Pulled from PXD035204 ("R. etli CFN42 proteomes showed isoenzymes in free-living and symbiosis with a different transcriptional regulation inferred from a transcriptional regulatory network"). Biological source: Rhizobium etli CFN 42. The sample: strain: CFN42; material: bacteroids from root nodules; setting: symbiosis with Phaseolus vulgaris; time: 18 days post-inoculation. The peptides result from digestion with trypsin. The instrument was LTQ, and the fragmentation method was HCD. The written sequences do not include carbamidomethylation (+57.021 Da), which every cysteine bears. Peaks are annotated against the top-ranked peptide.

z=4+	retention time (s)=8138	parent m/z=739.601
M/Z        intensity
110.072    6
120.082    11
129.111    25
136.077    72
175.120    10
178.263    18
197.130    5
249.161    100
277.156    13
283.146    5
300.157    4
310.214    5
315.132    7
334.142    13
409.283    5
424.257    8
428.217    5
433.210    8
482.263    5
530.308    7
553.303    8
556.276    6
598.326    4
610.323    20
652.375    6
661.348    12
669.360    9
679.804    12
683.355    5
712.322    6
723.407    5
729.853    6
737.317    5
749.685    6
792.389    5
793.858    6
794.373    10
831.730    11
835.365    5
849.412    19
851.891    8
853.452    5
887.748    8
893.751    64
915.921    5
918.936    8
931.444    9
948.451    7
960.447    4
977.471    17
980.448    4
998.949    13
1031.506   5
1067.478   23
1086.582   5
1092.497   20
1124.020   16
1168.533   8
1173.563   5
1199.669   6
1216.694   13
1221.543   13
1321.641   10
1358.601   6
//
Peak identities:
imm H 110.072
imm F 120.082
imm Y 136.077
y1 175.120
a2 249.161
b2 277.156
internal IGE 300.157
internal GEF 334.142
internal GEFV 433.210
y4 530.308
y5 661.348
y11^2 679.804
y12^2 737.317
y18^3 749.685
y6 792.389
y13^2 793.858
y20^3 831.730
y7 849.412
y22^3 893.751
y15^2 918.936
y23^3 931.444
y8-NH3 960.447
y8 977.471
y16^2 998.949
y17^2 1067.478
y9 1092.497
y18^2 1124.020
y19^2 1173.563
y10 1221.543
y11 1358.601
Candidate peptides:
- YIGEFVLHCHILDHEDQGMMQNIR (prob. 99%)
Intensity explained: 66%
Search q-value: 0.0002
Protein match: Probable L-ascorbate oxidase protein (RHE_PD00035, Q8KKW5)
Residues: 600-623
Precursor neutral mass: 2954.375 Da